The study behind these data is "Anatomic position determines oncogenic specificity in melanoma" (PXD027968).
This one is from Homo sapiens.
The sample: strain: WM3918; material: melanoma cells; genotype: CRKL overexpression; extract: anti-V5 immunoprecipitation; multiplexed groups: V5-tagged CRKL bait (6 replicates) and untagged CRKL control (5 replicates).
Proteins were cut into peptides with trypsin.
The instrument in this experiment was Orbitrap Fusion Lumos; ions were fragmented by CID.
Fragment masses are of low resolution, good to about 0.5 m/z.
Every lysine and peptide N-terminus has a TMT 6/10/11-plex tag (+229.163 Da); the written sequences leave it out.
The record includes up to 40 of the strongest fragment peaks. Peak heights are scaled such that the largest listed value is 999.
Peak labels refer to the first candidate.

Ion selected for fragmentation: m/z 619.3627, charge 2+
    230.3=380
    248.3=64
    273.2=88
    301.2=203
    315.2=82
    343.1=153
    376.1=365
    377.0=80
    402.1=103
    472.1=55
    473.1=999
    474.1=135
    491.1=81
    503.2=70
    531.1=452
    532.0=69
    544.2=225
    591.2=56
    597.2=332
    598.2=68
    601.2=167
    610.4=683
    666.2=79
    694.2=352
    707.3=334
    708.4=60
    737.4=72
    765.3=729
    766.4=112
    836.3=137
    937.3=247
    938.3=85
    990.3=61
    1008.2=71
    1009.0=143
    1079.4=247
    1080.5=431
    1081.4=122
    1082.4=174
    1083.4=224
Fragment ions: y1 376.1 | y2 473.1 | y3 544.2 | y4 707.3 | y5 836.3 | y6 937.3 | b1 301.2 | b2 402.1 | b3 531.1 | b4 694.2 | b5 765.3 | a1 273.2 | a3 503.2 | a4 666.2 | a5 737.4 | precursor-H2O 2+ 610.4 | y1 isotope 377.0 | y2 isotope 474.1 | b3 isotope 532.0 | y4 isotope 708.4 | b5 isotope 766.4 | y6 isotope 938.3
Putative peptide: ATEYAPK
Conf.: firm
Other possibilities: none in contention
Precursor error: -0.9 ppm | Explained intensity: 66% | Bond coverage: 6 of 6 | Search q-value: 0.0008 | Source protein: Small ribosomal subunit protein mS31 (MRPS31, Q92665) | Protein's organism: Homo sapiens | Order taken from the database: none